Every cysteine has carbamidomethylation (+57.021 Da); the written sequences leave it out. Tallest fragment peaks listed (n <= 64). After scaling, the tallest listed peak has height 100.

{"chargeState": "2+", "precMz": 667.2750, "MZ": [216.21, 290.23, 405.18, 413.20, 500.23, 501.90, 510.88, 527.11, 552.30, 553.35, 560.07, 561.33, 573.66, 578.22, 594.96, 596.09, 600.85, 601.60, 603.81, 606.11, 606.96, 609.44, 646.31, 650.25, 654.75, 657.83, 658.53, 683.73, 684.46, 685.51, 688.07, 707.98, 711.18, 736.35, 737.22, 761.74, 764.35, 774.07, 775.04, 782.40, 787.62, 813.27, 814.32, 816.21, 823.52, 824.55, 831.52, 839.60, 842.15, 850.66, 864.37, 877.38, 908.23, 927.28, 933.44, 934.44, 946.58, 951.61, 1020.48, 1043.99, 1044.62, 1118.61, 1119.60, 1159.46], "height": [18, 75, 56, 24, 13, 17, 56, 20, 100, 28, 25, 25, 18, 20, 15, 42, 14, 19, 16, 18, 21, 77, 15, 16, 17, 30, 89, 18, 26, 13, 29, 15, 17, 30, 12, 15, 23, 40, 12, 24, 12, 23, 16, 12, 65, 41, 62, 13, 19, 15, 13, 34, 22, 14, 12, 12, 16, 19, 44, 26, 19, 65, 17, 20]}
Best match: SQS(ph)QSLAFDDR
Assignment confidence: 85%
Lower-ranked matches: SQSQS(ph)LAFDDR, 10%
The doubt is over which residue is modified.
Chemical formula: C51H81N16O24P; Precursor mass error: +0.5 ppm; Share of listed intensity explained: 57%; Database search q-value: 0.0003; Measured neutral mass: 1332.535 Da; Stretches of unproven order: S1-Q2
Annotation under the best match:
216.21: b(2)
290.23: y(2)
405.18: y(3)
413.20: b(4)-H3PO4
500.23: b(5)-H3PO4
510.88: y(9)-H3PO4++ or b(4)
552.30: y(4)
553.35: y(4) isotope
560.07: y(9)++
658.53: prec-H2O++
684.46: b(7)-H3PO4
685.51: b(7)-H3PO4 isotope
711.18: b(6)
736.35: y(6)
737.22: y(6) isotope
764.35: b(7)-H2O
782.40: b(7)
823.52: y(7)
824.55: y(7) isotope
831.52: b(8)-H3PO4
934.44: y(8)-NH3
946.58: b(9)-H3PO4
951.61: y(8)
1020.48: y(9)-H3PO4
1044.62: b(9)
1118.61: y(9)
1119.60: y(9) isotope
1159.46: b(10)

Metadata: Experimental condition: organism: Chlamydomonas reinhardtii; material: cells; genotype: tar1-1 mutant; medium: photoautotrophic, nitrogen-deficient, air with 5% CO2. Protein digestion was performed with trypsin. Measured on LTQ Orbitrap. MS2 resolution: low (0.5 m/z tolerance).